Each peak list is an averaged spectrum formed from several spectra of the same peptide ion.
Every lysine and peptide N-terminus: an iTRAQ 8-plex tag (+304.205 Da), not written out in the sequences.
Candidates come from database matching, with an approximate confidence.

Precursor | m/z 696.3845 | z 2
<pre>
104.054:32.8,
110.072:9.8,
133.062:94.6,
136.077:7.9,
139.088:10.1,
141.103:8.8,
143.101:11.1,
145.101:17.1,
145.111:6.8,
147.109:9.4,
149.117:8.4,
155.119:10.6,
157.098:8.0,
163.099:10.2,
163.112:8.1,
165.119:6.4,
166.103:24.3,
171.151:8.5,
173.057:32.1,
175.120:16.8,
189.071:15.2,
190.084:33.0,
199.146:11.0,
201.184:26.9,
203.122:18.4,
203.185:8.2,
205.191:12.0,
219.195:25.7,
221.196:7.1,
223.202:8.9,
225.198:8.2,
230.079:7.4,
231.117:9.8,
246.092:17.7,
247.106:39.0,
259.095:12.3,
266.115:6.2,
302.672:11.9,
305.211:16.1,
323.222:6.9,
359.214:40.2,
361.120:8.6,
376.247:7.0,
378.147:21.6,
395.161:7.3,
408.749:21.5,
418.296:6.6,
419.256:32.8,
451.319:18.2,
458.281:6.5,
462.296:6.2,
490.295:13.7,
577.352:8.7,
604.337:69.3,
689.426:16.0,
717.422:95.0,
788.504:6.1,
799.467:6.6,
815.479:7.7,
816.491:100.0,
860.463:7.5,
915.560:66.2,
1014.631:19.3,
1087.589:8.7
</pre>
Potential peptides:
  NANLVVVMGGN	0.99
Molecular formula: C52[13C]7H102N17[15N]O18S
Calculated mass: 1390.7545 Da
Intensity explained: 64%
Protein: Formate dehydrogenase-O major subunit (fdoG, P32176)
Position in protein: 222-232
Species: Escherichia coli
Labelled peaks: 816.491 = b5, 717.422 = b4, 133.062 = y1, 604.337 = b3, 915.560 = b6, 247.106 = y3, 190.084 = y2, 104.054 = imm(M), 419.256 = b1, 173.057 = y2-NH3, 378.147 = y4, 1014.631 = b7, 203.122 = int(VM-CO), 246.092 = int(MGG), 305.211 = cleaved tag, 689.426 = a4, 189.071 = int(MG), 490.295 = b2, 199.146 = int(VV), 231.117 = int(VM), 361.120 = y4-NH3, 171.151 = int(VV-CO), 230.079 = y3-NH3, 799.467 = b5-NH3, 462.296 = a2, 788.504 = a5

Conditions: The sample originates from Escherichia coli. Fragmented using HCD.